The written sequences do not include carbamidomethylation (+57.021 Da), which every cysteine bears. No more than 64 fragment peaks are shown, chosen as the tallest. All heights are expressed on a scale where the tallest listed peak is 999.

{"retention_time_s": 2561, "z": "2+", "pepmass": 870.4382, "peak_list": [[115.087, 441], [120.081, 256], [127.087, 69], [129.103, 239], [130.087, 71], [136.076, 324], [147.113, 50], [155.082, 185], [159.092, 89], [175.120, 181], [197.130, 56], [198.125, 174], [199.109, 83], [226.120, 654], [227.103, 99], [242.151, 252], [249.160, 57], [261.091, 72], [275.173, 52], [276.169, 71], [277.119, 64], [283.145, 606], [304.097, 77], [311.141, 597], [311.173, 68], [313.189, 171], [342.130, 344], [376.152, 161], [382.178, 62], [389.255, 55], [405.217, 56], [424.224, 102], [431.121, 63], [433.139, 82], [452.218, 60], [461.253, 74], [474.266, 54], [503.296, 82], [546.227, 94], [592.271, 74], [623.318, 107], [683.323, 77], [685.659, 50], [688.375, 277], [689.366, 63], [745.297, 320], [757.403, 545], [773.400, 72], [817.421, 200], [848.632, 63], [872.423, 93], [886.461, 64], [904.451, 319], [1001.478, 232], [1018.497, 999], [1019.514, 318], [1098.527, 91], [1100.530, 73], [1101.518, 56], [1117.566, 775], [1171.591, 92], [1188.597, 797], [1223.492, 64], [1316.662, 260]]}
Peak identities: {"y1": 175.120, "y2": 276.169, "y3": 389.255, "y4": 503.296, "y6": 688.375, "y7": 817.421, "y8": 904.451, "y9": 1018.497, "y10": 1117.566, "y11": 1188.597, "y12": 1316.662, "b2": 311.141, "b3": 424.224, "b5": 623.318, "y9-17": 1001.478, "y10-17": 1100.530, "a2": 283.145, "internal-LQ": 242.151, "internal-LQA": 313.189, "internal-YLQ": 405.217, "F immonium": 120.081, "Y immonium": 136.076}
Proposed sequence: FYLQAVNSEGQNLTR
Estimated confidence: highly likely
Elemental formula: C76H118N22O25
Precursor error: -1.1 ppm
Source protein: Protein O-glucosyltransferase 3 (POGLUT3, Q7Z4H8)
Residues: 50-64
Precursor neutral mass: 1738.862 Da

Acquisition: The sample is from Homo sapiens. Fragmentation by HCD.